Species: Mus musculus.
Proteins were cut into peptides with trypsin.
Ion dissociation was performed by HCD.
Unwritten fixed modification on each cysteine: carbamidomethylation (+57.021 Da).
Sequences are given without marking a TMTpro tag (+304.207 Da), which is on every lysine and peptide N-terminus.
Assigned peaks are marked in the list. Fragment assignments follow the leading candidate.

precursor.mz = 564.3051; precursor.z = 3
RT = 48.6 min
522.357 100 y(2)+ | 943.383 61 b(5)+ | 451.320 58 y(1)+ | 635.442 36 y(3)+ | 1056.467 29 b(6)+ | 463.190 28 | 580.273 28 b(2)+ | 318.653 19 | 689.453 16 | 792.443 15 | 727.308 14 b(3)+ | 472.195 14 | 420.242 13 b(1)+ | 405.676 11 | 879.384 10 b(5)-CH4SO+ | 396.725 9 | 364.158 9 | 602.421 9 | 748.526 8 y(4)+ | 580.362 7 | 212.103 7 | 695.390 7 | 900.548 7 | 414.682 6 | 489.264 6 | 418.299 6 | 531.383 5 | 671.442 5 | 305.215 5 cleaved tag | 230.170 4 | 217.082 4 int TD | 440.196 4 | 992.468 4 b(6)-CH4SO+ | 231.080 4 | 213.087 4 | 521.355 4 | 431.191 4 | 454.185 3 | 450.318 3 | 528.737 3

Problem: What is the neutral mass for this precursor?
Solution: That works out to 1689.893 Da: (m/z − 1.00728) × 3.

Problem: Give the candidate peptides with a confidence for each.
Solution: N[Deamidated]CM[Oxidation]TDLLAK
Confidence in the match: very strong, 99%
Could also be: none

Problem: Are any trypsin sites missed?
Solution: No.